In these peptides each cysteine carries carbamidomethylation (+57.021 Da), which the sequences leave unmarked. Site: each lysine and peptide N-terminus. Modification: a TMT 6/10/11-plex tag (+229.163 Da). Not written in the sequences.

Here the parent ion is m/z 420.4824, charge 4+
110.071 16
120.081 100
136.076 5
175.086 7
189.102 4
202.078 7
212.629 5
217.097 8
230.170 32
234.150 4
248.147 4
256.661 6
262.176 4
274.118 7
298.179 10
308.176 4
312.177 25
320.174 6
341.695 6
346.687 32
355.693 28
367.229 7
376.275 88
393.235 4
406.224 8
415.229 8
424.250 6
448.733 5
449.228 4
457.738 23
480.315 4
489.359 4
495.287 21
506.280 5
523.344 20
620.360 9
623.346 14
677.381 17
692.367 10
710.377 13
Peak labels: 376.28: y1 +K, 523.34: y2 +F, 262.18: y2(2+), 367.23: b1 +H, 424.25: b2 +G, 212.63: b2(2+), 495.29: b3 +A, 248.15: b3(2+), 623.35: b4 +Q, 312.18: b4(2+), 710.38: b5 +S, 355.69: b5(2+), 457.74: b7(2+) +FG, 620.36: y3-NH3, 677.38: y4-NH3, 692.37: b5-H2O, 346.69: b5-H2O(2+), 448.73: b7-H2O(2+), 449.23: b7-NH3(2+), 110.07: Imm-H, 120.08: Imm-F, 230.17: intact tag
Sequences that fit: {"HGAQSFGAGNFK": "99%"}
Modifications: only the fixed ones; Molecular formula: C70[13C]8H117N19[15N]2O20; Mass error: +0.7 ppm

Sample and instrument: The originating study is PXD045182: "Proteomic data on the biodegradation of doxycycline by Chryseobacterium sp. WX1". Taxonomy: Chryseobacterium sp. P567. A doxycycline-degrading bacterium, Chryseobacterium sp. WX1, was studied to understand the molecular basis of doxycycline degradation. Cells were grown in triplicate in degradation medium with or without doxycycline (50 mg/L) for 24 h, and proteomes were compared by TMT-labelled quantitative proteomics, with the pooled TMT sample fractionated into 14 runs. Recorded for this sample: strain: WX1; material: cells; time: 24 h; medium: doxycycline degradation medium. Proteins were cut into peptides with trypsin. Mass spectrometer: Orbitrap Exploris 480. Fragmentation method: HCD.